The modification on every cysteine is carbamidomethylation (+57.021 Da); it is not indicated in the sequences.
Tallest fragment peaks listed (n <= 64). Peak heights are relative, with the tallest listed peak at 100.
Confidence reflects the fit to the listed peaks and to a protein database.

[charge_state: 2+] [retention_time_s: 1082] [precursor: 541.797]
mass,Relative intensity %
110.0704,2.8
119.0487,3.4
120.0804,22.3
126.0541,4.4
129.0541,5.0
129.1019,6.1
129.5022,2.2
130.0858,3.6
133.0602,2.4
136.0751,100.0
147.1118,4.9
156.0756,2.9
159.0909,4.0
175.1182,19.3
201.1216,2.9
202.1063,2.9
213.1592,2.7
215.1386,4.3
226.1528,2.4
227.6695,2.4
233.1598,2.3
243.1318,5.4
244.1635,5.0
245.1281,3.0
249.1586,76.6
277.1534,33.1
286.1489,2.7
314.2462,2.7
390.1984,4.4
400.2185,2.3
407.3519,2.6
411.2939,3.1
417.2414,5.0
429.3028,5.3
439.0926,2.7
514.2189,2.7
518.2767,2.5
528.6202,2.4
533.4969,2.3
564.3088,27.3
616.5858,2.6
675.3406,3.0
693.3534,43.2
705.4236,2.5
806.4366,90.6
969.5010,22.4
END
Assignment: LYLEFLER
Confidence in the match: confident
PTMs: none; Molecular formula: C52H79N11O14; Calculated mass: 1081.5808 Da; Bonds covered: 6 of 7; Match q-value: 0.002; From protein: V-type proton ATPase subunit B (vatB, Q76NU1); Taxon: Dictyostelium discoideum; Observed mass: 1081.579 Da
Matched peaks: 120.0804 imm F, 136.0751 imm Y, 175.1182 y1, 215.1386 internal-LE-CO, 243.1318 internal-LE, 249.1586 a2, 277.1534 b2, 286.1489 y2-H2O, 390.1984 internal-LEF, 400.2185 y3-NH3, 417.2414 y3, 564.3088 y4, 675.3406 y5-H2O, 693.3534 y5, 806.4366 y6, 969.5010 y7

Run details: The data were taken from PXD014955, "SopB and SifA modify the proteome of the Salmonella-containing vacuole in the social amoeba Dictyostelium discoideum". The study covers Dictyostelium discoideum and Salmonella enterica subsp. enterica serovar Typhimurium str. 14028S. Enzyme: trypsin. Spectra from Q Exactive, fragmentation method HCD.